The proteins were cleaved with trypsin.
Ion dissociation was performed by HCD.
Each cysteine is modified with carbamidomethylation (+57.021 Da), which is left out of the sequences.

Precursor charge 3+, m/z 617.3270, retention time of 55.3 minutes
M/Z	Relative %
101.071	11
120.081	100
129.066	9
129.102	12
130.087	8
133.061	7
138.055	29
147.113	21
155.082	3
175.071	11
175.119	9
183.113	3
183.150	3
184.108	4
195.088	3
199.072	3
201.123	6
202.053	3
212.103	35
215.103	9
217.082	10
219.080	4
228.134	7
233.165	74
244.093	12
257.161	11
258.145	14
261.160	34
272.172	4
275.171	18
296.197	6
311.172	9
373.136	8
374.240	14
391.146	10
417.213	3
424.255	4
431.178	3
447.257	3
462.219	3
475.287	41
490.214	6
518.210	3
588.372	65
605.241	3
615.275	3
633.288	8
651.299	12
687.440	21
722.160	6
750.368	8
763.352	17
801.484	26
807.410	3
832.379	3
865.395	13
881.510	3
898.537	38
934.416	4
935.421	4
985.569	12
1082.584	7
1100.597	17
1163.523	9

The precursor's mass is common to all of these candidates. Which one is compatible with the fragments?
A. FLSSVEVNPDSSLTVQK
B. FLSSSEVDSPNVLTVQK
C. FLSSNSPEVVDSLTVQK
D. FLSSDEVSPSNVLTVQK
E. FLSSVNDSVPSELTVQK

Option B: FLSSSEVDSPNVLTVQK. Matches among the b and y ions: 6 for A, 15 for B, 6 for C, 11 for D and 7 for E.

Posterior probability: 0.99
Interpreted peaks: Q immonium at 101.07, F immonium at 120.08, y1-H2O at 129.10, y1-NH3 at 130.09, y1 at 147.11, int SS at 175.07, int LS-H2O at 183.11, int PN-CO at 184.11, int SE-H2O at 199.07, int LS at 201.12, int PN at 212.10, int VD at 215.10, int SE at 217.08, int VQ at 228.13, a2 at 233.17, y2-H2O at 257.16, y2-NH3 at 258.15, b2 at 261.16, y2 at 275.17, int PNV at 311.17, y3 at 374.24, int SSSE at 391.15, b4-H2O at 417.21, int PNVL at 424.26, int SEVD at 431.18, y4 at 475.29, y5 at 588.37, b6-H2O at 633.29, b6 at 651.30, y6 at 687.44, b7 at 750.37, y7 at 801.48, b8 at 865.40, y8-NH3 at 881.51, y8 at 898.54, b9-H2O at 934.42, b9-H2O M+1 at 935.42, y9 at 985.57, y10-H2O at 1082.58, y10 at 1100.60, b11 at 1163.52